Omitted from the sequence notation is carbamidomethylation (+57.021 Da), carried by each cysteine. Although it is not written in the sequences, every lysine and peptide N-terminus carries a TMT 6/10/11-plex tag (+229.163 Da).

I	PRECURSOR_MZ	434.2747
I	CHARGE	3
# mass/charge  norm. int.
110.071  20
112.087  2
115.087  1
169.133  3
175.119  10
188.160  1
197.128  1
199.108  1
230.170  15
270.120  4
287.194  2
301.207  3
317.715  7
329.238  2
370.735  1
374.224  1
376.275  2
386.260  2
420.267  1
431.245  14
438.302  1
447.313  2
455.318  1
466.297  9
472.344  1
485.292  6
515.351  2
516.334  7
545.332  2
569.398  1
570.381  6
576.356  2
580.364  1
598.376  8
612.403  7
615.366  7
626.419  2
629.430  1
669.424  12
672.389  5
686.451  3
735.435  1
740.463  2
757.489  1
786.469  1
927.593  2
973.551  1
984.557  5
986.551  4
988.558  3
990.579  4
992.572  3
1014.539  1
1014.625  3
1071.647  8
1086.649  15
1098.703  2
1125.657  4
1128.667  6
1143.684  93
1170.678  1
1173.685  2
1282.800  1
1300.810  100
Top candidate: GSGLAGPKR, very strong, 99%
Formula: C51[13C]8H103N15[15N]2O15
Calculated mass: 1299.8029 Da
Precursor error: -0.5 ppm
Intensity explained: 43%
Backbone bonds with an ion: 7 of 8
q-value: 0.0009
Protein: Actin-binding protein WASF2 (WASF2, Q9Y6W5)
Taxon: Homo sapiens
Precursor neutral mass: 1299.802 Da
Assigned peaks:
R-NH3 immonium 112.087
y1 175.119
cleaved tag 230.170
b1 287.194
y5-NH3^2 370.735
b2 374.224
b3 431.245
y2-NH3 515.351
y3-NH3 612.403
b5 615.366
y3 629.430
y4-NH3 669.424
b6 672.389
y4 686.451
y5-NH3 740.463
y5 757.489
y7 927.593
y8 1014.625
prec 1300.810

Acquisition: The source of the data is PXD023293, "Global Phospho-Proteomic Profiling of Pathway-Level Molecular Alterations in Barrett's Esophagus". The sample analysed here came from Homo sapiens. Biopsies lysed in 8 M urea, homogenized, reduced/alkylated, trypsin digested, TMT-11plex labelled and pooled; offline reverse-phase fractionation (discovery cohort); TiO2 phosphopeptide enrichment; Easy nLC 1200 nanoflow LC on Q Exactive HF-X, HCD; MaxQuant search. Sample details: material: esophageal biopsy; multiplexed: Barrett's esophagus, paired adjacent normal and non-Barrett's control biopsies. Enzymatic digestion was performed using trypsin. The peptides were measured on Q Exactive HF-X. The software merged each recognised isotope cluster into one peak at charge 1.